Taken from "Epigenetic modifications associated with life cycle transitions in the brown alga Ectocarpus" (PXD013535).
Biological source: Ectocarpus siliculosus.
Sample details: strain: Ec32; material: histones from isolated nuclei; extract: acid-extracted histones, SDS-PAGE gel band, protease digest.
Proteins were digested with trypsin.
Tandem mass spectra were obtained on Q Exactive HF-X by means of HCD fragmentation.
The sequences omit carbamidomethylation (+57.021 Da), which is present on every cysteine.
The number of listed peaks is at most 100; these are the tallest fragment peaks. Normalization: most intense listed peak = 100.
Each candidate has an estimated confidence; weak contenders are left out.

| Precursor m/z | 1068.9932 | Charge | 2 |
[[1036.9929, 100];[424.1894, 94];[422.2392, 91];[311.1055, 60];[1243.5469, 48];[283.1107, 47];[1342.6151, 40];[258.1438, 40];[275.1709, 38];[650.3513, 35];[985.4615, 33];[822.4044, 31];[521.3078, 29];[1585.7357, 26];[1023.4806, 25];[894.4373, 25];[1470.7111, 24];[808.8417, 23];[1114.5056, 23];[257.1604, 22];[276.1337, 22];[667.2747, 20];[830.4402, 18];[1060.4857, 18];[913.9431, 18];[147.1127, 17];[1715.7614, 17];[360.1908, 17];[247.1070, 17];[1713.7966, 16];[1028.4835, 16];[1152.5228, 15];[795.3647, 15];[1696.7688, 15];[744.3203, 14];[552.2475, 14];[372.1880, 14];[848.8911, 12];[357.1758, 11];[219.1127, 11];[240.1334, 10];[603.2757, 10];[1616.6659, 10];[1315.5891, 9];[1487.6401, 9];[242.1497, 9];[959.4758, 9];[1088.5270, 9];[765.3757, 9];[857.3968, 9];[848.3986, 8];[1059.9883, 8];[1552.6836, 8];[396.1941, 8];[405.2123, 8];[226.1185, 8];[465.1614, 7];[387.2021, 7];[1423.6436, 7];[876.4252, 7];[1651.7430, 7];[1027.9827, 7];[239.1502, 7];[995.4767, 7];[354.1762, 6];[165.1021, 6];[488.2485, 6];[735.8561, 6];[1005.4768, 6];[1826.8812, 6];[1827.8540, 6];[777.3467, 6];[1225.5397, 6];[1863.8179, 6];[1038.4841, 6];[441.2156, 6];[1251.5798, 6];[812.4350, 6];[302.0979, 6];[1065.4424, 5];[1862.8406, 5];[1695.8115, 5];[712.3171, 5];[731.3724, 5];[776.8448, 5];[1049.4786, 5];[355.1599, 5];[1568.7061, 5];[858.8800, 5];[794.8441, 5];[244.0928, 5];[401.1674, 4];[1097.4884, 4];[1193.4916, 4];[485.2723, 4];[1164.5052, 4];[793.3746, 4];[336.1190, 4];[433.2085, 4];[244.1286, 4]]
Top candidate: M[Oxidation]YIQDKVEEYGDEVFQK
How sure: almost certain, 99%
Next best: none
Modified residues: oxidation on M1; Precursor error: -0.1 ppm; Protein match: ferredoxin--NADP(+) reductase (Esi_0112_0005, D8LCX8); Precursor neutral mass: 2135.972 Da; Order not fixed by the main ion series: none
Fragment ions: 147.11: y1+; 242.15: IQ internal; 244.09: QD internal; 244.13: DK internal; 247.11: b2-CH4SO+; 257.16: y2-H2O+; 258.14: y2-NH3+; 275.17: y2+; 276.13: FQ internal; 283.11: a2+; 302.10: GDE internal; 311.11: b2+; 336.12: YGD internal; 357.18: IQD internal; 360.19: b3-CH4SO+; 372.19: QDK internal; 396.19: a3+; 401.17: GDEV internal; 405.21: y3-NH3+; 422.24: y3+; 424.19: b3+; 465.16: EYGD internal; 485.27: IQDK internal; 488.25: b4-CH4SO+; 521.31: y4+; 552.25: b4+; 603.28: b5-CH4SO+; 650.35: y5+; 667.27: b5+; 731.37: b6-CH4SO+; 735.86: y12++; 744.32: b12++; 765.38: y6+; 793.37: y13++; 795.36: b6+; 808.84: b13++; 822.40: y7+; 830.44: b7-CH4SO+; 848.40: y14-H2O++; 848.89: y14-NH3++; 857.40: y14++; 876.43: b7-H2O+; 894.44: b7+; 913.94: y15++; 959.48: b8-CH4SO+; 985.46: y8+; 995.48: y16++; 1005.48: b8-H2O+; 1023.48: b8+; 1036.99: prec-CH4SO++; 1059.99: prec-H2O++; 1060.49: prec-NH3++; 1088.53: b9-CH4SO+; 1114.51: y9+; 1152.52: b9+; 1225.54: y10-H2O+; 1243.55: y10+; 1251.58: b10-CH4SO+; 1315.59: b10+; 1342.62: y11+; 1423.64: b12-CH4SO+; 1470.71: y12+; 1487.64: b12+; 1552.68: b13-CH4SO+; 1568.71: y13-NH3+; 1585.74: y13+; 1616.67: b13+; 1651.74: b14-CH4SO+; 1696.77: y14-NH3+; 1713.80: y14+; 1826.88: y15+